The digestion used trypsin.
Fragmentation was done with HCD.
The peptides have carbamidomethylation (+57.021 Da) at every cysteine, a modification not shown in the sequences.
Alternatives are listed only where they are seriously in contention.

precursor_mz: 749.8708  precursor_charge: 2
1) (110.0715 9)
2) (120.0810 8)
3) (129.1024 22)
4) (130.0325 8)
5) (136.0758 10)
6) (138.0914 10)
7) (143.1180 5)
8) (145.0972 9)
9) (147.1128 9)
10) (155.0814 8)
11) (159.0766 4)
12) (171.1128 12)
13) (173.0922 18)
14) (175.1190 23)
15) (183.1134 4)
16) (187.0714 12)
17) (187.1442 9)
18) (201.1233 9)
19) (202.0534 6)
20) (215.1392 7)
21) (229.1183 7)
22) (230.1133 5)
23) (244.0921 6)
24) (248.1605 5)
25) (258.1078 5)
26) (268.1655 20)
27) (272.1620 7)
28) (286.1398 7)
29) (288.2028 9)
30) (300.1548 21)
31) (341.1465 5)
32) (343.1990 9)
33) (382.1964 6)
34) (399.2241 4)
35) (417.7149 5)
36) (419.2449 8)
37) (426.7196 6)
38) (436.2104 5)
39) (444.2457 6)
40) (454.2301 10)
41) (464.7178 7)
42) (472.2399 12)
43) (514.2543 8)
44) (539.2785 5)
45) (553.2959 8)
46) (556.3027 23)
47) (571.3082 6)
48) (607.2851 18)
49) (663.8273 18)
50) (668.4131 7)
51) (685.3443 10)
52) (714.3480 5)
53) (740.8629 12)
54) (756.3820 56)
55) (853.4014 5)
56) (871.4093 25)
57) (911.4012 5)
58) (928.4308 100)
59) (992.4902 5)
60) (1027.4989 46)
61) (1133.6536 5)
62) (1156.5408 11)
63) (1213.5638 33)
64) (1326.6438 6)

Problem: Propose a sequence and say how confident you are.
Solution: ATLGEVGN[Deamidated]AEHMLR
Confidence: 0.99
Close rivals: none close

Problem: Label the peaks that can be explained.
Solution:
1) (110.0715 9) [H immonium]
2) (120.0810 8) [unknown]
3) (129.1024 22) [unknown]
4) (130.0325 8) [unknown]
5) (136.0758 10) [unknown]
6) (138.0914 10) [unknown]
7) (143.1180 5) [int(LG-CO)]
8) (145.0972 9) [a2]
9) (147.1128 9) [unknown]
10) (155.0814 8) [b2-H2O]
11) (159.0766 4) [int(GE-CO)]
12) (171.1128 12) [int(LG)]
13) (173.0922 18) [b2]
14) (175.1190 23) [y1]
15) (183.1134 4) [unknown]
16) (187.0714 12) [int(GE)]
17) (187.1442 9) [int(TL-CO)]
18) (201.1233 9) [int(EV-CO)]
19) (202.0534 6) [unknown]
20) (215.1392 7) [int(TL)]
21) (229.1183 7) [int(EV)]
22) (230.1133 5) [unknown]
23) (244.0921 6) [int(GN[Deamidated]A)]
24) (248.1605 5) [unknown]
25) (258.1078 5) [unknown]
26) (268.1655 20) [b3-H2O]
27) (272.1620 7) [int(TLG)]
28) (286.1398 7) [int(GEV)]
29) (288.2028 9) [y2]
30) (300.1548 21) [int(LGE)]
31) (341.1465 5) [unknown]
32) (343.1990 9) [b4]
33) (382.1964 6) [unknown]
34) (399.2241 4) [int(LGEV)]
35) (417.7149 5) [unknown]
36) (419.2449 8) [y3]
37) (426.7196 6) [unknown]
38) (436.2104 5) [y7²⁺]
39) (444.2457 6) [a5]
40) (454.2301 10) [b5-H2O]
41) (464.7178 7) [y8²⁺]
42) (472.2399 12) [b5]
43) (514.2543 8) [y9²⁺]
44) (539.2785 5) [y4-NH3]
45) (553.2959 8) [b6-H2O]
46) (556.3027 23) [y4]
47) (571.3082 6) [b6]
48) (607.2851 18) [y11²⁺]
49) (663.8273 18) [y12²⁺]
50) (668.4131 7) [unknown]
51) (685.3443 10) [y5]
52) (714.3480 5) [y13²⁺]
53) (740.8629 12) [prec-H2O²⁺]
54) (756.3820 56) [y6]
55) (853.4014 5) [y7-H2O]
56) (871.4093 25) [y7]
57) (911.4012 5) [y8-NH3]
58) (928.4308 100) [y8]
59) (992.4902 5) [unknown]
60) (1027.4989 46) [y9]
61) (1133.6536 5) [unknown]
62) (1156.5408 11) [y10]
63) (1213.5638 33) [y11]
64) (1326.6438 6) [y12]

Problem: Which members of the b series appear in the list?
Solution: b2, b4, b5 and b6.

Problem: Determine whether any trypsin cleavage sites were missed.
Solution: It has none.

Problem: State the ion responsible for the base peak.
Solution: The ion y8 accounts for m/z 928.4308: the last 8 residues (GNAEHMLR), charge 1+.

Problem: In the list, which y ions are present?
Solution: y1, y2, y3, y4, y5, y6, y7, y8, y9, y10, y11, y12 and y13.